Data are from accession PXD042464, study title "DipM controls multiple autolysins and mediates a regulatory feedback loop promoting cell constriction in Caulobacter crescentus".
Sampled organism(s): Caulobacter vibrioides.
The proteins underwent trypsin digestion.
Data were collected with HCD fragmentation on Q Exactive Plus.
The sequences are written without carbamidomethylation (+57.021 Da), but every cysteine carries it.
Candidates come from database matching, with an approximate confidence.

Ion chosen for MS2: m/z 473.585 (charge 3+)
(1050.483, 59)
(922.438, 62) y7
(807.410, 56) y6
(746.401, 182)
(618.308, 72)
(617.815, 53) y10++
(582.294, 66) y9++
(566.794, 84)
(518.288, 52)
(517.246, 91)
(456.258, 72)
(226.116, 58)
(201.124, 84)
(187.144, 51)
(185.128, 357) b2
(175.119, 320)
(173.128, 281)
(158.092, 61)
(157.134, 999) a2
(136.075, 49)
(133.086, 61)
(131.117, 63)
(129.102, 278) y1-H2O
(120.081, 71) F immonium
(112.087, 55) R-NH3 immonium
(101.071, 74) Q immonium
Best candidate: ALALQDQNDRFK [0.90]
Modified residues: none | Monoisotopic mass: 1417.7314 Da | Intensity explained: 56% | Organism: Caulobacter vibrioides | Neutral mass: 1417.733 Da | Order not fixed by the main ion series: A1-L2, L4-Q5, Q7-K12